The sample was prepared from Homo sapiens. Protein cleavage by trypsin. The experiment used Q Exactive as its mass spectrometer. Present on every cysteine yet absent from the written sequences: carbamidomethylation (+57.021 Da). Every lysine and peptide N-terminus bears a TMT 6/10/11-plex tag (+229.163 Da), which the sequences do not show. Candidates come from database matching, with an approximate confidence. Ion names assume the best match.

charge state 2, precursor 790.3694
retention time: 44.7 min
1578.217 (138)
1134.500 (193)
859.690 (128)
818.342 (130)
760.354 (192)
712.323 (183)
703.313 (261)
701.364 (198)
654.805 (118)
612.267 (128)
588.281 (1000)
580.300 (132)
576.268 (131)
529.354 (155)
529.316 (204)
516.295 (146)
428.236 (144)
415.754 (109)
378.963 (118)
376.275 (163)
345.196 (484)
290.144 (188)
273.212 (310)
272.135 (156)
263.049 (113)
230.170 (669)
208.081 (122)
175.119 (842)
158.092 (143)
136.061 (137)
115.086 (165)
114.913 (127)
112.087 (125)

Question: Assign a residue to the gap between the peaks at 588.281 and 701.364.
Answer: The peaks are 113.083 apart, matching leucine or isoleucine (L/I) with residue mass 113.084.

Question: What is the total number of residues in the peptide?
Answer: 11 residues.

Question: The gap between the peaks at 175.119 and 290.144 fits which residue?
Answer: The interval measures 115.025 and matches aspartate (D), residue mass 115.027.

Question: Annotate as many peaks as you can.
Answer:
175.119,y1 +R
290.144,y2 +D
345.196,b1 +D
588.281,b3 +QD
701.364,b4 +L
1134.500,b8
703.313,b10++ +RD
158.092,y1-NH3
272.135,y2-H2O
428.236,y3-H2O
112.087,immonium R-NH3
230.170,tag ion

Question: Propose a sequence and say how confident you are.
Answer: DQDLASCDRDR 0.99